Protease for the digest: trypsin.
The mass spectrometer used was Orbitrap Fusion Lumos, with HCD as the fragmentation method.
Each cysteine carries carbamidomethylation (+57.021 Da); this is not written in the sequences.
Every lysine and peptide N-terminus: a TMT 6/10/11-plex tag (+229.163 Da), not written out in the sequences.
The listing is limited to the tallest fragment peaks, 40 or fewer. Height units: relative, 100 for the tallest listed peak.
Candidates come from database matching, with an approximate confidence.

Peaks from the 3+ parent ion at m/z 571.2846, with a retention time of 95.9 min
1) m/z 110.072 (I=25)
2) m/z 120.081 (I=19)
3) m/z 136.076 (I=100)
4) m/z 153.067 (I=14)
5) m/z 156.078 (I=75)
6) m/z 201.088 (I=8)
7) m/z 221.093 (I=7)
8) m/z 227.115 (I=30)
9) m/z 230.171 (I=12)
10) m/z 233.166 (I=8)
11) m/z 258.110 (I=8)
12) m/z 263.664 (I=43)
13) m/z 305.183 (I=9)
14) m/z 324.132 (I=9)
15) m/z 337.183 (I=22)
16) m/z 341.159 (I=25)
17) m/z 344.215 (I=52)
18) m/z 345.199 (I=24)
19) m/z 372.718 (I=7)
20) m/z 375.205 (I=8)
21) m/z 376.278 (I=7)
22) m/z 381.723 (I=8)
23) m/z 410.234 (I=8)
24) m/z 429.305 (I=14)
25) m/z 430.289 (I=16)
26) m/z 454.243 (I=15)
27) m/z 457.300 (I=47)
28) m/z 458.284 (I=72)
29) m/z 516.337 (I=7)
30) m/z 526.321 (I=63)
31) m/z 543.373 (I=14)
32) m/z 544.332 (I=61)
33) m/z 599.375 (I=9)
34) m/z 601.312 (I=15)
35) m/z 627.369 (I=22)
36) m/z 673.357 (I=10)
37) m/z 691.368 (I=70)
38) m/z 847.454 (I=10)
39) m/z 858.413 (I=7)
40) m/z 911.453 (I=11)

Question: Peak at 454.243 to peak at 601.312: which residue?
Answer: Difference 147.069, in line with phenylalanine (F) (residue mass 147.068).

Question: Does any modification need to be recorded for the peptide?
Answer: Yes. Mods: oxidation on M4.

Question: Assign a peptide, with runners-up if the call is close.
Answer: NLSM[Oxidation]YGAEFLNAH
Probability: 99%
Could also be: nothing close

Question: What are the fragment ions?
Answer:
mz,ion
110.072,imm H
120.081,imm F
136.076,imm Y
156.078,y(1)
201.088,internal AE
221.093,internal YG
227.115,y(2)
230.171,cleaved tag
258.110,internal GAE
324.132,y(3)-NH3
341.159,y(3)
344.215,b(1)
375.205,internal FLN
429.305,a(2)
454.243,y(4)
457.300,b(2)
516.337,a(3)
526.321,b(3)-H2O
544.332,b(3)
601.312,y(5)
627.369,b(4)-CH4SO
673.357,b(4)-H2O
691.368,b(4)
847.454,b(6)-CH4SO
858.413,y(8)
911.453,b(6)

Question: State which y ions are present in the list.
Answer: y1, y2, y3, y4, y5 and y8.